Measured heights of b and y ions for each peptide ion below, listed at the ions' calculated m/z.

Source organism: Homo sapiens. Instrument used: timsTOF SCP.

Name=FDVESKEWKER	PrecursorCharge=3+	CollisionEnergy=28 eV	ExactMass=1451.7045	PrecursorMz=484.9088
m/z|Intensität|Zuordnung
263.103|48.2|b2
304.162|29.1|y2
309.672|19.9|y4^2+
432.257|40.4|y3
438.240|58.2|y6^2+
481.756|100.0|y7^2+
546.278|85.8|y8^2+
578.246|20.6|b5
595.812|85.8|y9^2+
618.336|32.6|y4
653.325|93.6|y10^2+
706.341|34.7|b6
747.378|56.7|y5
835.383|63.8|b7
875.473|53.9|y6
962.505|27.0|y7
1091.548|17.0|y8

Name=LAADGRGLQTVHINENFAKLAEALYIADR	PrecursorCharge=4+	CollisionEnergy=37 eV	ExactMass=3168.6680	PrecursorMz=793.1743
m/z|Intensität|Zuordnung
256.166|96.1|b3
290.146|43.4|y2
319.169|55.8|y5^2+
361.183|30.2|y3
428.214|20.2|b5
441.743|45.7|b9^2+
474.267|56.6|y4
475.751|46.5|y8^2+
492.267|24.0|b10^2+
584.315|31.8|b6
610.331|48.1|b12^2+
631.859|26.4|y11^2+
637.330|47.3|y5
641.337|55.8|b7
666.873|51.2|b13^2+
667.377|48.1|y12^2+
723.894|53.5|b14^2+
740.912|65.1|y13^2+
750.414|86.0|y6
754.421|17.8|b8
788.416|52.0|b15^2+
797.933|21.7|y14^2+
821.452|89.9|y7
845.437|59.7|b16^2+
862.454|42.6|y15^2+
882.479|8.5|b9
918.971|69.8|b17^2+
919.476|62.0|y16^2+
950.494|58.2|y8
954.490|7.8|b18^2+
983.527|34.9|b10
1021.531|100.0|y9
1134.615|7.0|y10
1210.638|53.5|b23^2+
1262.710|16.3|y11

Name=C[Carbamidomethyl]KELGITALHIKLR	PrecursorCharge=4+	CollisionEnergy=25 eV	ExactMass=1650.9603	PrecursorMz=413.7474
m/z|Intensität|Zuordnung
288.203|23.5|y2
289.133|20.7|b2
333.724|47.7|y5^2+
390.266|31.6|y6^2+
416.298|44.9|y3
418.175|16.5|b3
425.785|23.5|y7^2+
476.309|48.1|y8^2+
529.382|100.0|y4
532.851|15.1|y9^2+
561.361|27.0|y10^2+
588.281|35.8|b5
666.441|21.1|y5
779.525|24.6|y6
850.562|3.2|y7
951.610|13.0|y8

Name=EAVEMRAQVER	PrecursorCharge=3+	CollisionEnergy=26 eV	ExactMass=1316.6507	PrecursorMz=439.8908
m/z|Intensität|Zuordnung
300.155|33.2|b3
304.162|51.1|y2
379.717|44.6|y6^2+
403.230|36.4|y3
429.198|26.1|b4
445.237|97.3|y7^2+
458.221|42.9|b8^2+
509.759|70.1|y8^2+
531.289|33.2|y4
559.293|100.0|y9^2+
572.277|40.8|b10^2+
594.811|48.4|y10^2+
602.326|38.0|y5
716.340|19.0|b6

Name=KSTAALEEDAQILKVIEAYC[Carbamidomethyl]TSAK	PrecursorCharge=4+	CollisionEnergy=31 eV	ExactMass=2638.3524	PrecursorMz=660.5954
m/z|Intensität|Zuordnung
286.674|79.3|b6^2+
351.195|66.7|b7^2+
365.165|69.8|y6^2+
388.219|39.7|b4
406.230|56.3|y4
459.256|34.1|b5
566.260|47.6|y5
572.340|40.5|b6
572.778|34.1|b11^2+
629.320|59.5|b12^2+
685.862|59.5|b13^2+
691.871|37.3|y12^2+
701.383|100.0|b7
729.324|7.1|y6
748.413|60.3|y13^2+
799.443|25.4|b15^2+
800.361|21.4|y7
812.442|51.6|y14^2+
830.425|8.7|b8
847.961|44.4|y15^2+
929.403|33.3|y8
945.452|26.2|b9
956.025|29.4|b18^2+
1016.490|20.6|b10
1042.487|32.5|y9

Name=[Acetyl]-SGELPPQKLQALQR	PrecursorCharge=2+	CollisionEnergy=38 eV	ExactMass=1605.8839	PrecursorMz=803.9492
m/z|Intensität|Zuordnung
303.178|20.7|y2
316.114|100.0|b3
429.198|9.0|b4
526.251|17.1|b5
615.357|24.1|y5
623.304|7.0|b6
751.362|15.4|b7
984.595|13.4|y8
1081.648|15.4|y9
1178.700|7.7|y10
1291.784|22.4|y11

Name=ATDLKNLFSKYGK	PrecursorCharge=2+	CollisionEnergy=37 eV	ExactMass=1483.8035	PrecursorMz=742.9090
m/z|Intensität|Zuordnung
288.119|55.2|b3
367.198|41.0|y3
401.203|53.0|b4
495.293|100.0|y4
529.298|48.5|b5
582.325|37.3|y5
643.341|38.1|b6
729.393|19.4|y6
756.425|18.7|b7
842.477|29.9|y7
956.520|40.3|y8
1084.615|26.1|y9
1118.620|26.1|b10

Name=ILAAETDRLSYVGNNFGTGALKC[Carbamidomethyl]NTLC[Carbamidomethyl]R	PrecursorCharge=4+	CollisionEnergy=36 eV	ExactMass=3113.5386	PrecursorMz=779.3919
m/z|Intensität|Zuordnung
227.175|100.0|b2
298.213|30.7|b3
335.150|40.1|y2
369.250|33.3|b4
448.234|37.0|y3
498.292|33.9|b5
535.796|10.4|b10^2+
549.281|18.8|y4
568.289|30.7|y9^2+
596.800|47.4|y10^2+
599.340|30.7|b6
617.327|31.8|b11^2+
647.324|28.1|y11^2+
663.324|10.4|y5
675.834|33.3|y12^2+
749.369|29.7|y13^2+
806.390|15.6|y14^2+
823.355|17.2|y6
863.412|22.9|y15^2+
870.468|20.3|b8
891.922|41.7|y16^2+
911.460|40.6|b17^2+
941.457|13.5|y17^2+
951.450|21.4|y7
1064.534|22.9|y8
1070.584|23.4|b10
1135.571|16.7|y9
1192.593|31.8|y10
1293.640|29.7|y11

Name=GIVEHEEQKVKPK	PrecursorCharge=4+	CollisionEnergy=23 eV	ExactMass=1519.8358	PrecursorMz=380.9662
m/z|Intensität|Zuordnung
244.166|86.1|y2
372.261|46.1|y3
493.287|95.4|y8^2+
561.817|100.0|y9^2+
599.424|93.8|y5
856.525|55.4|y7

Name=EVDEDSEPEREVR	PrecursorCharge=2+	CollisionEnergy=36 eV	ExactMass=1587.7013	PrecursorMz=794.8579
m/z|Intensität|Zuordnung
274.187|43.6|y2
473.188|100.0|b4
675.247|75.8|b6
785.426|29.0|y6
1315.528|51.6|b11

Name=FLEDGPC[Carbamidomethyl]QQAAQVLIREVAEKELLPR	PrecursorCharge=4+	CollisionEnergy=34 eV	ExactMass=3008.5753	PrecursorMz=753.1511
m/z|Intensität|Zuordnung
261.160|36.6|b2
385.256|16.0|y3
498.340|35.9|y4
505.229|38.2|b4
527.816|45.0|y9^2+
562.251|14.5|b5
783.472|100.0|y13^2+
884.520|32.1|y7
968.073|17.6|y17^2+
1032.102|33.6|y18^2+

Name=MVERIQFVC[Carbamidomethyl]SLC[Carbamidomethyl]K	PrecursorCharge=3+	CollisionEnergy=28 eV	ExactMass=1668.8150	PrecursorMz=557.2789
m/z|Intensität|Zuordnung
307.143|67.9|y2
379.205|58.5|b6^2+
420.228|22.6|y3
507.260|55.7|y4
516.260|48.1|b4
629.344|8.5|b5
655.839|90.6|y10^2+
667.290|100.0|y5
720.360|42.5|y11^2+
757.403|31.1|b6
769.895|59.4|y12^2+
904.471|50.9|b7
1003.539|21.7|b8